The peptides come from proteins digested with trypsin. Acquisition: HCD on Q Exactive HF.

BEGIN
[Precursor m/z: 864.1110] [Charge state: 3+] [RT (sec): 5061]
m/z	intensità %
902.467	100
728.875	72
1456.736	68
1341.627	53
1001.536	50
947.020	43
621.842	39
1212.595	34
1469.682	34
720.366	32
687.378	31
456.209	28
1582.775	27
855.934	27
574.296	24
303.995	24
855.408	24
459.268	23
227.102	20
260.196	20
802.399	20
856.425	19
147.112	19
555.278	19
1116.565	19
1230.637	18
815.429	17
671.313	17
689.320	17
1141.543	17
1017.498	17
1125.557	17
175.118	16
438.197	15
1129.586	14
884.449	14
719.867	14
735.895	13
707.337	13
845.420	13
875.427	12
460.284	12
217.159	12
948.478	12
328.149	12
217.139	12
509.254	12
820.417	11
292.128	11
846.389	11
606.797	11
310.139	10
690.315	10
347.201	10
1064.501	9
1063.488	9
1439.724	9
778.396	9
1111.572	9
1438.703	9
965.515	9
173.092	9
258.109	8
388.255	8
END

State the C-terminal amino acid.
Residue: arginine (R).

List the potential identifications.
TATYAQALQSVPETQVSQLDNGLR 99%

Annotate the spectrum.
y8 = 902.467; y13^2+ = 728.875; y13 = 1456.736; y9 = 1001.536; y13-NH3^2+ = 720.366; y6 = 687.378; internal PETQ = 456.209; y5 = 574.296; y4 = 459.268; internal PE = 227.102; b8-H2O = 802.399; internal PETQV = 555.278; b11-H2O = 1116.565; y11 = 1230.637; y7 = 815.429; b7-H2O = 689.320; b10-H2O = 1017.498; y1 = 175.118; y10 = 1129.586; y8-H2O = 884.449; y13-H2O^2+ = 719.867; b7 = 707.337; b9 = 948.478; internal PET = 328.149; b8 = 820.417; internal PET-H2O = 310.139; b7-NH3 = 690.315; y13-NH3 = 1439.724; y14^2+ = 778.396; y10-H2O = 1111.572; y13-H2O = 1438.703; b2 = 173.092

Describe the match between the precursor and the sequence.
By calculation the m/z is 864.1084, which means an error of +3.0 ppm.

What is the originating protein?
Cytochrome b-c1 complex subunit 1, mitochondrial (UQCRC1, P31800), residues 35 to 58.

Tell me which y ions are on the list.
y1, y4, y5, y6, y7, y8, y9, y10, y11, y13 and y14.